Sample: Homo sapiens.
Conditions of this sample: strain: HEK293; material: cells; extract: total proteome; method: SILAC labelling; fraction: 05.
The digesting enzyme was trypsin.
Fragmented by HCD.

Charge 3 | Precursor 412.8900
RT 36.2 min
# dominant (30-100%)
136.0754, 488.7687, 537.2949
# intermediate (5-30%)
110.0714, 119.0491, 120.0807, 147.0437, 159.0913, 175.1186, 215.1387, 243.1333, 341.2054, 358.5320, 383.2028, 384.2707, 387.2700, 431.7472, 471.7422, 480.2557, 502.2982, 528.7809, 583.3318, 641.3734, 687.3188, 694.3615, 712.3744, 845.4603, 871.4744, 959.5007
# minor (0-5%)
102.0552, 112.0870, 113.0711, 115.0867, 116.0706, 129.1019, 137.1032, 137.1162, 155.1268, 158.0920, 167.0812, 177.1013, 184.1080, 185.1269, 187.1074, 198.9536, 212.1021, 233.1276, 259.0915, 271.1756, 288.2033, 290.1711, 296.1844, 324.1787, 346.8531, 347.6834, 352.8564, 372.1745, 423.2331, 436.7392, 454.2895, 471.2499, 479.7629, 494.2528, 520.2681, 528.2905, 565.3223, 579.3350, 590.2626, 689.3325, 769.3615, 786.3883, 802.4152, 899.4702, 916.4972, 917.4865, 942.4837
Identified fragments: {"imm R-NH3": 112.0870, "imm F": 120.0807, "imm Y": 136.0754, "y1-NH3": 158.0920, "y1": 175.1186, "int(PN-CO)": 184.1080, "int(PN)": 212.1021, "a2": 233.1276, "y2-NH3": 271.1756, "y2": 288.2033, "y9(3+)": 358.5320, "y3": 387.2700, "y7-NH3(2+)": 423.2331, "y7(2+)": 431.7472, "y8-H2O(2+)": 479.7629, "y8-NH3(2+)": 480.2557, "y8(2+)": 488.7687, "y4": 502.2982, "y9-H2O(2+)": 528.2905, "y9-NH3(2+)": 528.7809, "y9(2+)": 537.2949, "y5-NH3": 641.3734, "int(PNGFRD)": 687.3188, "y7-NH3": 845.4603, "y8-NH3": 959.5007}
Rank 1: YPNGFRDVLR
Estimated confidence: fairly confident
PTMs: none | Molecular formula: C56H85N17O15 | Precursor error: +5.7 ppm | Intensity explained: 65% | Protein's organism: Homo sapiens | Observed mass: 1235.648 Da